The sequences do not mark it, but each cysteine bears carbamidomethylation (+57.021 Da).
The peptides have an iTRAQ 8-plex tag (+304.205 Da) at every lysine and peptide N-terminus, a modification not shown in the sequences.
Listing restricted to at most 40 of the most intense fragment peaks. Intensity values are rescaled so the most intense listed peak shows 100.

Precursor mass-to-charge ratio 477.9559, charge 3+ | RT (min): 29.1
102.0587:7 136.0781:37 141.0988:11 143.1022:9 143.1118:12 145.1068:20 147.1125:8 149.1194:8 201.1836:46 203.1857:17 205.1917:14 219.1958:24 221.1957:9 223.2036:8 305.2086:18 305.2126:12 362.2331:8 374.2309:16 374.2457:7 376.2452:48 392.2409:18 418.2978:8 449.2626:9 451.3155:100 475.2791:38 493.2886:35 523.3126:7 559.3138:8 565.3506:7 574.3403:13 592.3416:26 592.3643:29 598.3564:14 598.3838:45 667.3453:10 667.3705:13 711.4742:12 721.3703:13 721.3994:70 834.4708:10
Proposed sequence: STVELFK
Confidence in the match: 0.99
Molecular formula: C52[13C]14H110N14[15N]2O18
Calculated mass: 1430.8594 Da
Intensity explained: 46%
Cleavages seen: 6 of 6
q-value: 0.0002
Organism: Felis catus
Measured neutral mass: 1430.846 Da
Residues whose order the peaks leave open: none
Explained peaks: 451.32 (y1), 598.38 (y2), 711.47 (y3), 392.24 (b1), 493.29 (b2), 592.36 (b3), 721.40 (b4), 834.47 (b5), 475.28 (b2-H2O), 574.34 (b3-H2O), 305.21 (intact tag)

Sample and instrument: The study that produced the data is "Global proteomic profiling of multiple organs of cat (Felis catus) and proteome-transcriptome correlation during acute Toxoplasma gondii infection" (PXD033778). Species sampled: Felis catus. Recorded for this sample: time: 7 days post-infection. The protein sample was treated with trypsin for digestion. Analysis was carried out on TripleTOF 5600.